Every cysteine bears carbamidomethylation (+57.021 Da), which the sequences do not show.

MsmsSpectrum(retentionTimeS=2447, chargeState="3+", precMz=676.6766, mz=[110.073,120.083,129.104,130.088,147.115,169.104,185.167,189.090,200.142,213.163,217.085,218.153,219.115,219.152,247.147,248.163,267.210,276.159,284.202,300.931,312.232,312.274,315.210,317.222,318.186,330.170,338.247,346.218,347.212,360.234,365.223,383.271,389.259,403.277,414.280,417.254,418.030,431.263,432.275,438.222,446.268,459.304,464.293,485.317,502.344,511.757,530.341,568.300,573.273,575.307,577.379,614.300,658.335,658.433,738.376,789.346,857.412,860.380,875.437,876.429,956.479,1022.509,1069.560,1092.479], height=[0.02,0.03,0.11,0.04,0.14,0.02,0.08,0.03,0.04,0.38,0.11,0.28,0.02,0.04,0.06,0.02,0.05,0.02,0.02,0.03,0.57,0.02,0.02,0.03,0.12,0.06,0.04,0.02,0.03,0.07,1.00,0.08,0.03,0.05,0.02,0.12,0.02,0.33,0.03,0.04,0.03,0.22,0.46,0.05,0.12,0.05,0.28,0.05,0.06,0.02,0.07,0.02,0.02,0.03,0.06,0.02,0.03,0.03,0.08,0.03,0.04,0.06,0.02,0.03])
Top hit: LGEKENADVLVATDPDADR
How sure: highly likely
Formula: C84H138N24O34
Precursor error: +13.4 ppm
Intensity explained: 3%
Bonds covered: 6 of 18
Source protein: Phosphoglucomutase (RAK27_08770, A0AAW9K4Y3)
Position in protein: 292-310
Taxon: Carnobacterium maltaromaticum
Order not shown by the fragments: L1-D8, T13-D14, P15-R19
Peak assignments: 573.273 y5; 789.346 y7; 857.412 b8; 860.380 y8; 956.479 b9; 1069.560 b10
Likely co-fragmented peptide: SEIFHYEEGIK (2+), giving 147.115 y1; 217.085 b2; 317.222 y3; 330.170 b3; 446.268 y4; 575.307 y5; 614.300 b5; 738.376 y6; 875.437 y7; 1022.509 y8; 1092.479 b9

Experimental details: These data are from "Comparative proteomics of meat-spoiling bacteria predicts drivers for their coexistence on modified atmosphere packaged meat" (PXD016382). Sample details: material: bacterial cells; medium: meat simulation medium; time: exponential growth phase. Proteins were cut into peptides with trypsin. Measured on Q Exactive HF-X (HCD).